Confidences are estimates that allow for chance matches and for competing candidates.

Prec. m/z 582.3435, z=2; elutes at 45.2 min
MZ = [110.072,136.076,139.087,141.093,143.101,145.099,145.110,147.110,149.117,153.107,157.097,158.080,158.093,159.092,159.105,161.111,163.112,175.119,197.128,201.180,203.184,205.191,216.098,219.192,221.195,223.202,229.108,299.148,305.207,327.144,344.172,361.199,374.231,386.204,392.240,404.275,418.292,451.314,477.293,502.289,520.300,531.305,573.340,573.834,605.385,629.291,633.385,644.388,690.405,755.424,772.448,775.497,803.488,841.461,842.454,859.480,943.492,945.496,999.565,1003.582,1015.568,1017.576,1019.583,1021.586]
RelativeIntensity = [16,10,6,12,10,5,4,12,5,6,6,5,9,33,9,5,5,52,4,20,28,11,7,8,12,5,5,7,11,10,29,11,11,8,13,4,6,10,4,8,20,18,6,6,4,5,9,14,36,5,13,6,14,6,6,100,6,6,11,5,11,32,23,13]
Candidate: (itraq8)-SQLGIWR
Match probability: 99%
Modified residues: an iTRAQ 8-plex tag on the N-terminus
Molecular formula: C46[13C]7H86N15[15N]O13
Precursor error: -3.5 ppm
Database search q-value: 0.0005
Residues whose order the peaks leave open: none
Explained peaks:
158.093  y1-NH3
159.092  W immonium
175.119  y1
344.172  y2-NH3
361.199  y2
392.240  b1
502.289  b2-H2O
520.300  b2
531.305  y4
573.340  precursor-H2O 2+
573.834  precursor-NH3 2+
605.385  a3
633.385  b3
644.388  y5
690.405  b4
755.424  y6-NH3
772.448  y6
775.497  a5
803.488  b5

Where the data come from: In terms of species, the sample is from Sus scrofa domesticus. Sample details: run type: fraction series; strain: Duroc x Landrace x Large White crossbred; material: longissimus dorsi skeletal muscle; multiplexed diets: control (1.31% lysine), lysine deficiency (0.83% lysine), lysine rescue, pooled reference; fraction: 12. Enzymatic digestion was performed using trypsin. Acquisition: HCD on Orbitrap Fusion.